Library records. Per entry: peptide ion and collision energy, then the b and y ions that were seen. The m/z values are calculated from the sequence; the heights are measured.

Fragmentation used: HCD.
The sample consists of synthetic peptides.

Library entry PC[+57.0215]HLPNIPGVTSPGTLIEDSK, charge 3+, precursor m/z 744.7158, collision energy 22
147.113 3 y1
234.145 6 y2
349.172 2 y3
360.168 5 b6^2
403.219 6 y7^2
416.710 16 b7^2
465.237 5 b8^2
478.214 5 y4
480.256 32 y9^2
493.747 11 b9^2
508.234 9 b4
523.772 11 y10^2
543.282 34 b10^2
574.296 6 y11^2
591.298 6 y5
593.805 21 b11^2
623.830 6 y12^2
637.322 21 b12^2
685.848 4 b13^2
700.867 100 y14^2
704.383 3 y6
719.329 9 b6
757.409 5 y15^2
764.882 3 b15^2
805.430 3 y7
821.424 3 b16^2
832.413 53 b7
862.452 9 y8
862.957 7 y17^2
877.967 4 b17^2
919.499 5 y18^2
959.504 50 y9
1000.001 6 b19^2
1046.536 12 y10
1085.556 6 b10
1147.584 20 y11
1303.674 4 y13
1400.727 10 y14

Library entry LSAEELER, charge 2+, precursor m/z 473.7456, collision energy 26
175.119 6 y1
201.123 36 b2
272.160 2 b3
304.162 5 y2
338.169 2 y5^2
373.688 5 y6^2
401.203 2 b4
417.246 9 y3
530.246 1 b5
546.288 28 y4
643.330 1 b6
675.331 33 y5
746.368 100 y6
772.372 1 b7
833.400 86 y7

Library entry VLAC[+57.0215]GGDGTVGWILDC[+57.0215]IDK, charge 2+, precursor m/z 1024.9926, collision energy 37
147.113 17 y1
213.160 100 b2
262.140 42 y2
284.197 25 b3
375.224 13 y3
535.254 66 y4
650.281 60 y5
673.297 5 b7
730.319 5 b8
763.365 76 y6
876.450 51 y7
1062.529 18 y8
1119.550 67 y9
1218.619 20 y10
1319.666 5 y11
1376.688 12 y12
1605.758 12 y15

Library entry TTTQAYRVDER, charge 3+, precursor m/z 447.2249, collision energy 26
175.119 2 y1
203.103 15 b2
304.162 26 y2
419.214 5 y6^2
432.209 3 b4
454.733 13 y7^2
518.757 19 b9^2
518.762 19 y8^2
569.286 100 y9^2
583.278 2 b10^2
619.810 22 y10^2

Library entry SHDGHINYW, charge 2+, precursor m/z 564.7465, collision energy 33
205.097 42 y1
225.098 41 b2
267.606 6 b5^2
324.148 14 b6^2
340.125 6 b3
368.160 24 y2
381.170 100 b7^2
397.147 5 b4
462.702 13 b8^2
521.230 3 y8^2
534.206 60 b5
647.290 26 b6
761.333 42 b7
904.395 6 y7
924.396 19 b8

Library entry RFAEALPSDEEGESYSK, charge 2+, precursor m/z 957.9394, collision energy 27
147.113 13 y1
234.145 43 y2
375.214 3 b3
397.208 22 y3
484.240 36 y4
504.257 13 b4
575.294 12 b5
613.283 15 y5
651.802 3 b12^2
670.304 20 y6
688.378 100 b6
759.839 4 b14^2
799.347 8 y7
884.887 3 b16^2
928.389 27 y8
987.489 39 b9
1116.532 14 b10
1130.448 3 y10
1227.501 40 y11
1245.575 21 b11
1302.596 5 b12
1340.585 4 y12
1411.622 5 y13
1431.639 24 b13
1518.671 13 b14
1681.734 12 b15
1768.766 6 b16

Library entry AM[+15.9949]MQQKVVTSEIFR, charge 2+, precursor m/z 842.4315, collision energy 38
175.119 100 y1
219.080 66 b2
350.120 20 b3
435.271 23 y3
651.346 19 y5
752.394 51 y6
833.401 16 b7
851.462 81 y7
950.531 96 y8
1078.625 63 y9
1206.684 49 y10

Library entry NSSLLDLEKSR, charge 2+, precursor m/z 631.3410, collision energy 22
175.119 6 y1
202.082 55 b2
262.151 20 y2
289.114 20 b3
374.203 3 y6^2
390.246 32 y3
402.198 29 b4
487.287 25 y8^2
515.282 21 b5
519.289 23 y4
530.803 100 y9^2
574.320 59 y10^2
630.309 27 b6
632.373 55 y5
743.393 7 b7
747.400 95 y6
860.484 99 y7
872.436 10 b8
973.568 29 y8
1000.531 5 b9
1060.600 38 y9
1087.563 5 b10

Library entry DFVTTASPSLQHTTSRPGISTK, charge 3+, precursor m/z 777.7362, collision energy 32
147.113 1 y1
248.160 1 y2
263.103 100 b2
335.193 5 y3
362.171 19 b3
463.219 9 b4
592.823 5 y11^2
602.351 15 y6
635.304 1 b6
656.852 3 y12^2
713.394 7 y13^2
756.910 8 y14^2
758.452 4 y7
805.436 90 y15^2
845.484 6 y8
848.952 62 y16^2
884.471 47 y17^2
934.995 50 y18^2
946.532 14 y9
985.519 94 y19^2
1035.053 15 y20^2
1047.579 24 y10
1184.638 33 y11
1312.697 16 y12
1425.781 3 y13
1512.813 3 y14
1609.866 9 y15
1696.898 2 y16

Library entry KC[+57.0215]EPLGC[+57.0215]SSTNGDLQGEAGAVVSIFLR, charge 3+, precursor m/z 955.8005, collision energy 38
175.119 50 y1
288.203 10 y2
289.133 13 b2
418.175 29 b3
435.271 21 y3
515.228 10 b4
548.355 11 y4
628.312 25 b5
635.388 51 y5
685.334 11 b6
734.456 61 y6
833.524 53 y7
845.364 14 b7
904.561 27 y8
932.396 10 b8
961.583 100 y9
1019.428 8 b9
1032.620 78 y10
1120.476 7 b10
1161.663 20 y11
1218.684 92 y12
1234.519 5 b11
1346.743 22 y13
1406.568 18 b13
1459.827 5 y14

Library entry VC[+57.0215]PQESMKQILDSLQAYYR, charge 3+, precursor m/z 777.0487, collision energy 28
175.119 3 y1
260.106 48 b2
338.182 4 y2
350.674 1 y5^2
485.218 1 b4
501.246 7 y3
544.747 3 b9^2
564.788 1 y9^2
572.283 12 y4
601.289 2 b10^2
614.260 1 b5
685.359 6 y11^2
700.341 22 y5
715.344 1 b12^2
749.407 1 y12^2
758.860 1 b13^2
813.425 5 y6
832.333 1 b7
858.443 4 y14^2
900.457 13 y7
914.950 1 b16^2
922.964 5 y15^2
960.428 1 b8
986.993 3 y16^2
1015.484 20 y8
1035.520 100 y17^2
1088.486 2 b9
1115.535 2 y18^2
1128.568 13 y9
1201.570 1 b10
1241.652 3 y10
1369.711 2 y11
1497.806 1 y12

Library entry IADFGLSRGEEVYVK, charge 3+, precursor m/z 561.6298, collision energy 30
147.113 15 y1
185.128 20 b2
246.181 12 y2
300.155 9 b3
409.245 7 y3
508.313 4 y4
533.780 3 y9^2
588.288 1 b11^2
590.322 5 y10^2
618.833 23 y11^2
692.367 43 y12^2
749.880 100 y13^2
785.399 98 y14^2
823.420 1 y7

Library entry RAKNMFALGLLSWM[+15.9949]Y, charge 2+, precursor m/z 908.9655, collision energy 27
182.081 46 y1
329.117 100 y2
515.196 40 y3
601.324 18 b5
602.228 36 y4
651.871 18 b12^2
715.312 26 y5
748.392 21 b6
818.429 73 b14^2
819.429 21 b7
885.417 24 y7
932.513 57 b8
998.502 22 y8
1102.619 42 b10
1215.703 64 b11
1302.735 49 b12
1488.814 24 b13

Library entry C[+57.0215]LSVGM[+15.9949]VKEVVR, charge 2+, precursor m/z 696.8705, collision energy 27
175.119 48 y1
274.122 60 b2
361.154 49 b3
373.256 25 y3
516.797 24 y9^2
560.313 67 y10^2
630.393 29 y5
729.462 24 y6
891.443 23 b8
933.519 100 y8
1032.587 31 y9
1119.619 67 y10